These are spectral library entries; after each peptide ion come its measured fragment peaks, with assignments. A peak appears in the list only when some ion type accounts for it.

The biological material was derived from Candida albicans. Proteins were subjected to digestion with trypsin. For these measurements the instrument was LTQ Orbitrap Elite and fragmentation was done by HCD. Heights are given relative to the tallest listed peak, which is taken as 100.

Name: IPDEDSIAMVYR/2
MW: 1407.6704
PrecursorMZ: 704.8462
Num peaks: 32
102.056 7 imm(E)
104.054 18 imm(M)
136.076 24 imm(Y)
157.134 26 internal IA-CO
158.093 7 y1-NH3
173.130 10 internal SI-CO
175.120 36 y1
183.150 23 a2
185.093 38 internal PD-CO
185.129 21 internal IA
201.125 8 internal SI
211.145 16 b2
213.088 76 internal PD
217.083 6 internal DE-CO
245.078 11 internal DE
321.157 9 y2-NH3
326.173 13 b3
338.184 19 y2
342.132 38 internal PDE
437.254 18 y3
457.160 42 internal PDED
544.191 16 internal PDEDS
568.294 30 y4
639.336 68 y5
648.304 61 y11++
752.418 26 y6
839.449 63 y7
954.477 44 y8
1065.507 8 y9-H2O
1083.518 50 y9
1198.548 100 y10
1295.603 34 y11
Conf.: 99%